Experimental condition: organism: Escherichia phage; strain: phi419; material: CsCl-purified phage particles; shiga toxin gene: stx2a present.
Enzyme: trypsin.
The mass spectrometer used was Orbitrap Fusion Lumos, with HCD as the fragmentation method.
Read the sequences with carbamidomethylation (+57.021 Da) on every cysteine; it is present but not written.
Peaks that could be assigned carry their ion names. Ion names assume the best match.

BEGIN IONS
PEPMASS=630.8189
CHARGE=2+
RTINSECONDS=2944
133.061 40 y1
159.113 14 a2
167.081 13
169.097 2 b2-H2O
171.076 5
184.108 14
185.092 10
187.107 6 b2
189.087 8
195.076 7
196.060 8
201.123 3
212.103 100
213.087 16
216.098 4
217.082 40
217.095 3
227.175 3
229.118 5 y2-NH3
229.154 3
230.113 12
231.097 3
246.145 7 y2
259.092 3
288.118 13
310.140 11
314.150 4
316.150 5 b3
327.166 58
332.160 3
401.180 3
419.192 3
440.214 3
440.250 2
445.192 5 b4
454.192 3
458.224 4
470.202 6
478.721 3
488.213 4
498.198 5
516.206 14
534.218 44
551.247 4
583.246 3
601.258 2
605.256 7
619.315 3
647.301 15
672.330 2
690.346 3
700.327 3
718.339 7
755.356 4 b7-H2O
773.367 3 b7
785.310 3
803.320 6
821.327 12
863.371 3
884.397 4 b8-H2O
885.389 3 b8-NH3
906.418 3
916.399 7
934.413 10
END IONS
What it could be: {"SVEELNTELLN": "99%"}
Molecular formula: C53H89N13O22; Calculated mass: 1259.6245 Da; Mass error: -1.0 ppm; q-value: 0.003; Neutral mass: 1259.623 Da